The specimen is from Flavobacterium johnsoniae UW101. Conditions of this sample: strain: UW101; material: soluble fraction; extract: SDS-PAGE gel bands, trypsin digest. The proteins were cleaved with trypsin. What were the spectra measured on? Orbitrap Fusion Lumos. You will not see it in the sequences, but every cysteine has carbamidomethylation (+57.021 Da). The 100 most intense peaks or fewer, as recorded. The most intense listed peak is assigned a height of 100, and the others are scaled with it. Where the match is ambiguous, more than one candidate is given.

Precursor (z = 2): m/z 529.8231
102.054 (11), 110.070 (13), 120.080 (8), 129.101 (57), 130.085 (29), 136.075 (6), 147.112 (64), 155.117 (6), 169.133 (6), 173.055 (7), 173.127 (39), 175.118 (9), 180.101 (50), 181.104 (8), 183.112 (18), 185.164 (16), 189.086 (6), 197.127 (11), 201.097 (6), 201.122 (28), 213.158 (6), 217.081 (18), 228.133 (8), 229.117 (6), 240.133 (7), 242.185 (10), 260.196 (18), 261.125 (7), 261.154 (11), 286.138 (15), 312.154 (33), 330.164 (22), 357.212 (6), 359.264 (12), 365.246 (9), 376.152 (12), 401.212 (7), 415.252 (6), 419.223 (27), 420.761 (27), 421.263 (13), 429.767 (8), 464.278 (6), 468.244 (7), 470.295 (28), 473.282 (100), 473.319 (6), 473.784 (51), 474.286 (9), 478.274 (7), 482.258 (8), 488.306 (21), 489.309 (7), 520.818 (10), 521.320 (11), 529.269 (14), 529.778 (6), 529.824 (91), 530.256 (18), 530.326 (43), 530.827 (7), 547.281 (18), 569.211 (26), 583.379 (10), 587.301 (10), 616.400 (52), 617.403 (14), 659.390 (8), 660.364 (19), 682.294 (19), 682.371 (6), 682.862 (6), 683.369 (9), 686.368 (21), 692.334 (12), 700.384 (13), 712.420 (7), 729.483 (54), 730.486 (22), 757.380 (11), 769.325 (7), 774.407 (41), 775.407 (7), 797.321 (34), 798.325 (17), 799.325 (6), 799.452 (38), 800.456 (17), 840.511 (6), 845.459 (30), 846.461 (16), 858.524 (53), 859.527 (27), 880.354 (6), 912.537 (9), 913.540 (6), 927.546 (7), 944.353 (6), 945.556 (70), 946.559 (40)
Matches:
  LSEIKEVLK | almost certain
Modifications: none
Chemical formula: C48H87N11O15
Calculated monoisotopic mass: 1057.6383 Da
Bonds covered: 8 of 8
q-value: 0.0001
Precursor neutral mass: 1057.632 Da
Order not fixed by the main ion series: none
Fragment matches: 102.054 imm E, 129.101 y1-H2O+, 130.085 y1-NH3+, 147.112 y1+, 173.127 a2+, 183.112 b2-H2O+, 185.164 int VL-CO, 189.086 int SE-CO, 201.122 b2+, 213.158 int VL, 217.081 int SE, 229.117 int EV, 242.185 y2-H2O+, 260.196 y2+, 312.154 b3-H2O+, 330.164 b3+, 357.212 int KEV, 359.264 y3+, 365.246 y6++, 420.761 y7-H2O++, 421.263 y7-H2O++ isotope, 429.767 y7++, 464.278 y8-H2O++, 470.295 y4-H2O+, 473.282 y8++, 473.784 y8++ isotope, 474.286 y8++ 2nd isotope, 488.306 y4+, 489.309 y4+ isotope, 520.818 precursor-H2O++, 521.320 precursor-H2O++ isotope, 529.824 precursor++, 530.326 precursor++ isotope, 530.827 precursor++ 2nd isotope, 616.400 y5+, 617.403 y5+ isotope, 682.371 b6-H2O+, 700.384 b6+, 729.483 y6+, 730.486 y6+ isotope, 799.452 b7+, 800.456 b7+ isotope, 840.511 y7-H2O+, 858.524 y7+, 859.527 y7+ isotope, 912.537 b8+, 913.540 b8+ isotope, 927.546 y8-H2O+, 945.556 y8+, 946.559 y8+ isotope
Likely interfering peptide: DGLNLQGTNK, charge 2, m/z 530.27; its peaks: 173.055 b2+, 261.154 y2+, 286.138 b3+, 419.223 y4+, 547.281 y5+, 660.364 y6+, 774.407 y7+